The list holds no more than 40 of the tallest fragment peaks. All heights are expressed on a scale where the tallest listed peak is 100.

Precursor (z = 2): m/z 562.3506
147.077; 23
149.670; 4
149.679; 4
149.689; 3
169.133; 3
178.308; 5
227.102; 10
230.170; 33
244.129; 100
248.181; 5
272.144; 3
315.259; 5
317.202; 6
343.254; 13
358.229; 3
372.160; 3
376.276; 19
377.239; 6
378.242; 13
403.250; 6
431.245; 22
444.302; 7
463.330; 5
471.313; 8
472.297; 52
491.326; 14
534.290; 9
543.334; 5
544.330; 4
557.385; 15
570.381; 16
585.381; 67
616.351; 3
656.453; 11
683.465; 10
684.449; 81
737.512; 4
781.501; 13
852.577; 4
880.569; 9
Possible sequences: {"(+229.16)-LELVPVPQ": "99%"}
Molecular formula: C50[13C]4H91N10[15N]O14
Calculated monoisotopic mass: 1122.6852 Da
Mass error: +1.3 ppm
Share of listed intensity explained: 71%
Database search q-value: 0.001
Protein: Scinderin (Scin, Q60604)
Protein positions: 27-34
Species: Mus musculus
Measured neutral mass: 1122.687 Da
Cleavage: one end was not made by the enzyme
Order not fixed by the main ion series: none
Labelled peaks:
- y1, 147.08
- y2, 244.13
- b1, 343.25
- b2, 472.30
- b3, 585.38
- b4, 684.45
- b5, 781.50
- b6, 880.57
- y2-NH3, 227.10
- a1, 315.26
- a2, 444.30
- a3, 557.39
- a4, 656.45
- a6, 852.58
- tag ion, 230.17

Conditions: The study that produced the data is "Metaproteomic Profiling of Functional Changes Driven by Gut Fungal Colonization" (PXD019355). The origin of the sample is Mus musculus. Recorded for this sample: material: jejunal tissue. Digestion: trypsin. Instrument: Orbitrap Fusion Lumos, HCD.